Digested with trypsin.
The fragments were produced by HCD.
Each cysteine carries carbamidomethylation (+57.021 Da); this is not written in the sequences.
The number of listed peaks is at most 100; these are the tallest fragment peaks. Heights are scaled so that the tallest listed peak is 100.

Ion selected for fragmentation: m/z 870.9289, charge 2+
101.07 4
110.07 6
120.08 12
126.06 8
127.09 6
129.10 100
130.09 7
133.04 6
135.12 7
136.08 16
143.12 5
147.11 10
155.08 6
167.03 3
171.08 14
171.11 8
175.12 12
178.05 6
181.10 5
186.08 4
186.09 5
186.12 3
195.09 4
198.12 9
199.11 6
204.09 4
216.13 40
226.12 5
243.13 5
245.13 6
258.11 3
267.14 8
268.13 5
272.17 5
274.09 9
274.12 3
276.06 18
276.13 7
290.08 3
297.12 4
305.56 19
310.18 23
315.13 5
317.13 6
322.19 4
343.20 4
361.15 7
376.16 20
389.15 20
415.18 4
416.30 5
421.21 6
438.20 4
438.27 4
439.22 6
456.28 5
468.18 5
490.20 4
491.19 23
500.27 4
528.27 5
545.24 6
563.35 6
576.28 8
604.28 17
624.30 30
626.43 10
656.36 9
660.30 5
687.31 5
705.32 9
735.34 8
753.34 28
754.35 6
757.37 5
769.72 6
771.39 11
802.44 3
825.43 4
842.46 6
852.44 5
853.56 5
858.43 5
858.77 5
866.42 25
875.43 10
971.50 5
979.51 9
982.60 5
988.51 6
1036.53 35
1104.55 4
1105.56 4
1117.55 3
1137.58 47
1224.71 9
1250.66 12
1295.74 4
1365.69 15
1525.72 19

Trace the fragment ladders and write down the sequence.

For precursor m/z 870.9289 and charge 2+: neutral mass 1739.843 Da.

In the y series, reading runs from the C-terminus and begins at water plus a proton (19.018):
y1 147.11: +128.09 = K
y2 310.18: +163.07 = Y
y3 439.22: +129.04 = E
y5 624.30: +185.08 = perhaps A + N, or G + Q (order unknown)
y6 753.34: +129.04 = E
y7 866.42: +113.08 = L/I
y8 979.51: +113.09 = L/I
y9 1036.53: +57.02 = G
y10 1137.58: +101.05 = T
y11 1250.66: +113.08 = L/I
y12 1365.69: +115.03 = D
y13 1525.72: +160.03 = C(+57.02)
Step from the last y ion to MH+: 215.13 = perhaps K + S (order unknown)

b ions: N-terminus first, starting mass one proton (1.007):
b2 216.13: +215.12 = perhaps K + S (order unknown)
b3 376.16: +160.03 = C(+57.02)
b4 491.19: +115.03 = D
b5 604.28: +113.09 = L/I
b6 705.32: +101.04 = T
b8 875.43: +170.11 = perhaps A + V, or G + L/I (order unknown)
b9 988.51: +113.08 = L/I
b10 1117.55: +129.04 = E

These singly charged ions give only part of the sequence: (215.12 Da)CDLTGLLE(185.08 Da)EYK. Read L as L or I.

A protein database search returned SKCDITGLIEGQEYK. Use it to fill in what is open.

Gap 215.12 -> SK (215.127)
Gap 185.08 -> GQ (185.080)
The peptide's calculated mass is 1739.840 Da.

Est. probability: 99%
Assignments: imm(Q) = 101.07, y1-H2O = 129.10, y1-NH3 = 130.09, imm(C(cam)) = 133.04, imm(Y) = 136.08, internal GL-CO = 143.12, y1 = 147.11, internal GL = 171.11, internal GQ = 186.09, b2-H2O = 198.12, b2-NH3 = 199.11, b2 = 216.13, internal IE = 243.13, internal QE = 258.11, internal CD = 276.06, internal EGQ-H2O = 297.12, y2 = 310.18, internal EGQ = 315.13, b3 = 376.16, internal CDI = 389.15, y3-H2O = 421.21, y3 = 439.22, internal CDIT = 490.20, b4 = 491.19, a5 = 576.28, b5 = 604.28, y5 = 624.30, b6-H2O = 687.31, b6 = 705.32, y6 = 753.34, y13-H2O 2+ = 754.35, y7 = 866.42, b8 = 875.43, y8 = 979.51, b9 = 988.51, y9 = 1036.53, b10 = 1117.55, y10 = 1137.58, y11 = 1250.66, y12 = 1365.69, y13 = 1525.72